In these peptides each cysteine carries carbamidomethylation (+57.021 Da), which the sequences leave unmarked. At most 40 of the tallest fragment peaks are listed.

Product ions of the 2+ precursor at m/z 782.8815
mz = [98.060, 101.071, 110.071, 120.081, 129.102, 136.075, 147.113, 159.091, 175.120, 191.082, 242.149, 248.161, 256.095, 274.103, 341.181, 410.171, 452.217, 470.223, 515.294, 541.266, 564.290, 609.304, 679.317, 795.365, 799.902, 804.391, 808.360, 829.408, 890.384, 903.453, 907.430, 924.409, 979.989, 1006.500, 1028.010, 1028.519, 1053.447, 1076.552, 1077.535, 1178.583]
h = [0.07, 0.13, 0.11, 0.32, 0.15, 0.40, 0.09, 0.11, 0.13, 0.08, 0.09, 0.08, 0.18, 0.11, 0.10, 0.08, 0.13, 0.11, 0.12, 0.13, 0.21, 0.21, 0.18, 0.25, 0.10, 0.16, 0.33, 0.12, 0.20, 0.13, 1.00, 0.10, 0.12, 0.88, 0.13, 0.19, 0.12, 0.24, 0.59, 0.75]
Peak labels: y1 at 175.120; y5 at 564.290; y6 at 679.317; y7 at 808.360; y8 at 907.430; y9 at 1006.500; y10 at 1077.535; y11 at 1178.583; b3 at 274.103; b3-H2O at 256.095; b5-H2O at 470.223; b6-H2O at 541.266; Imm-Q at 101.071; Imm-F at 120.081
Assignment: EGSITAVVEDFQGGR
Confidence: 99%
Also possible: n/a
Mods: none
Formula: C66H105N19O25
Theoretical neutral mass: 1563.7529 Da
Share of listed intensity explained: 58%
Backbone bonds with an ion: 9 of 14
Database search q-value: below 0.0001
Source protein: Rhoptry neck protein RON8 (RON8, S8F1T4)
Protein's organism: Toxoplasma gondii
Neutral mass: 1563.748 Da
Order not shown by the fragments: E1-S3, F11-G14

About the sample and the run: The sample was obtained from Toxoplasma gondii ME49. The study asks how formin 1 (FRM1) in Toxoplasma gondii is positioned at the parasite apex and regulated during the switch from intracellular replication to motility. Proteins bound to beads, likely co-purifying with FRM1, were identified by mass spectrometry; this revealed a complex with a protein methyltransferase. Sample details: strain: ME49; extract: in-gel tryptic digest. Proteins were proteolysed with trypsin. Note that the instrument was Orbitrap Eclipse.